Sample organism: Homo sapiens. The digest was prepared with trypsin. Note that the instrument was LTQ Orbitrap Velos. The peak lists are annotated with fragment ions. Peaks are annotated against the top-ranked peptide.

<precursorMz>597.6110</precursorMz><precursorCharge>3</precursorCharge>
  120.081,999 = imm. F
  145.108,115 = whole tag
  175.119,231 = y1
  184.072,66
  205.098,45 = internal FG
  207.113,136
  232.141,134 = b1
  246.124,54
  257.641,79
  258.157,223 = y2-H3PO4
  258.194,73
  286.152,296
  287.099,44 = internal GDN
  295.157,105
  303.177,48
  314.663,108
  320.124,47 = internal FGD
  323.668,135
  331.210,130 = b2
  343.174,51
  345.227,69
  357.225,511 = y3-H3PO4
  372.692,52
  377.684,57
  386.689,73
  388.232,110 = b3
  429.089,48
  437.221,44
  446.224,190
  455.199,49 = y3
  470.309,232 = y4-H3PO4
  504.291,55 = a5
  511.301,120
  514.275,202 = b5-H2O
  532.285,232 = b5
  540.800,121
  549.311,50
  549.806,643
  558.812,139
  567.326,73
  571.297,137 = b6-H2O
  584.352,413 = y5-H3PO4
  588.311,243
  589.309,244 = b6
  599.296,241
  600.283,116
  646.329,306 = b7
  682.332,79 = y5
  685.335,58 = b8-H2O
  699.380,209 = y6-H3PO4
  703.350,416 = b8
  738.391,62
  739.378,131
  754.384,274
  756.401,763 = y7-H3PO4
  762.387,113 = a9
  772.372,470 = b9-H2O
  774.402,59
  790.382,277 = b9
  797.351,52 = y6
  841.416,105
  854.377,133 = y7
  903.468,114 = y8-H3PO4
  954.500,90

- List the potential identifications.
  1. [iTRAQ4plex]-SVGGSGGGSFGDNLVT[Phospho]R | 0.99

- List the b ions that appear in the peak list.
  b1, b2, b3, b5, b6, b7, b8 and b9.